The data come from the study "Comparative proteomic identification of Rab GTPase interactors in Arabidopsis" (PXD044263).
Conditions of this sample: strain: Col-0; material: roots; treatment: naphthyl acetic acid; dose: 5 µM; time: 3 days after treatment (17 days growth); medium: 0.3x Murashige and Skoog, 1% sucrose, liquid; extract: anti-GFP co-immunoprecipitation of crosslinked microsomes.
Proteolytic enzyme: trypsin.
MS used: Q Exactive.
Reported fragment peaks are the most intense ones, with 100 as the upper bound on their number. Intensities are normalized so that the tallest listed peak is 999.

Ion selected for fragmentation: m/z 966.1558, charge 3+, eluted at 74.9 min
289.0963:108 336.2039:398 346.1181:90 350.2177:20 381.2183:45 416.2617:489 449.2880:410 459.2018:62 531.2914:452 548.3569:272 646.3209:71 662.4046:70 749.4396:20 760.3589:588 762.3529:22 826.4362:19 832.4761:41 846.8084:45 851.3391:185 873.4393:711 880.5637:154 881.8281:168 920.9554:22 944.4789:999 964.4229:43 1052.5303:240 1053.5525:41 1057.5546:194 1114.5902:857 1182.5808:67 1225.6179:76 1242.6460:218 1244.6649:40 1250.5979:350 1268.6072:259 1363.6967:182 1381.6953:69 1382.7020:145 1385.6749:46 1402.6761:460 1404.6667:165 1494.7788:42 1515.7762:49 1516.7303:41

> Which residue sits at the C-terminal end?
The residue is arginine (R).

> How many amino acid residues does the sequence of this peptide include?
Number of residues: 26.

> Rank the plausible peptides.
{"VVHLVNSTSDESLLC[Carbamidomethyl]QGLALNDDLQR": "firm, 99%"}

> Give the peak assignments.
y8 = 944.4789, y10 = 1114.5902, y7 = 873.4393, y6 = 760.3589, y3 = 416.2617, y12 = 1402.6761, y4 = 531.2914, b4 = 449.2880, b3 = 336.2039, b12-H2O = 1250.5979, b5 = 548.3569, b12 = 1268.6072, b10 = 1052.5303, y11 = 1242.6460, y9 = 1057.5546, b13-H2O = 1363.6967, int. C[Carbamidomethyl]Q = 289.0963, int. C[Carbamidomethyl]QG = 346.1181, y11-NH3 = 1225.6179, y5 = 646.3209, b6 = 662.4046, b13 = 1381.6953, int. LC[Carbamidomethyl]QG = 459.2018, y13 = 1515.7762, b14 = 1494.7788, b8-H2O = 832.4761, b7 = 749.4396, int. VHL = 350.2177

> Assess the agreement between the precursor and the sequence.
Error in ppm: +2.0 (calculated m/z 966.1538).

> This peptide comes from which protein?
TOM1-like protein 9 (TOL9, Q8L860), residues 233 to 258; the same sequence is also encoded elsewhere (other genes: 2).